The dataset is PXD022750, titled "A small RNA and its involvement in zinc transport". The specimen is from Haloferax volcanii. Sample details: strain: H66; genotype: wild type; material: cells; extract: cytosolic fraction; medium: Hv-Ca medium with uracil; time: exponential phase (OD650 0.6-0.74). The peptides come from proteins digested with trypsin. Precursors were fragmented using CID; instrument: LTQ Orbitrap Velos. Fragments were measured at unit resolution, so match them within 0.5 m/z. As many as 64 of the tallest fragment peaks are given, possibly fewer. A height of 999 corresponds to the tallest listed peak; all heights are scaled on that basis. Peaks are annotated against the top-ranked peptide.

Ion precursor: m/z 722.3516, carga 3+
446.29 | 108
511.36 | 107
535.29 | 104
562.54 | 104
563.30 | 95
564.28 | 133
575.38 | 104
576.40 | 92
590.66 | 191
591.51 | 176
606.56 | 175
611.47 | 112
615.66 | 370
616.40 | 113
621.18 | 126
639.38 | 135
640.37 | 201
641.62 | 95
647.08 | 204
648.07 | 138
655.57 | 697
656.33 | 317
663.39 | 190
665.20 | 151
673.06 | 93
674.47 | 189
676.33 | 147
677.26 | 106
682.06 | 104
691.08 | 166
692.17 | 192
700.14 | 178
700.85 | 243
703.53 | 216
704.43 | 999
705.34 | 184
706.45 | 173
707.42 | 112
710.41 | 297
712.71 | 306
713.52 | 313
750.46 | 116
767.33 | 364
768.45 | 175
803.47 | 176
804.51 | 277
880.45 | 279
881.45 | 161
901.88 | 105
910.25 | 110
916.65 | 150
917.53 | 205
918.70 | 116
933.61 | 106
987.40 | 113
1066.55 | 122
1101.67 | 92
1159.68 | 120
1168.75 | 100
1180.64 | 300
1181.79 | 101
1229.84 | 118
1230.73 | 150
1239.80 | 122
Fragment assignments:
m/z 673.06: b15++
m/z 901.88: b19++
What it could be:
#1 AAADSGPLAGVLGYTDDEVTSR (tentative, 60%)
Precursor neutral mass: 2164.033 Da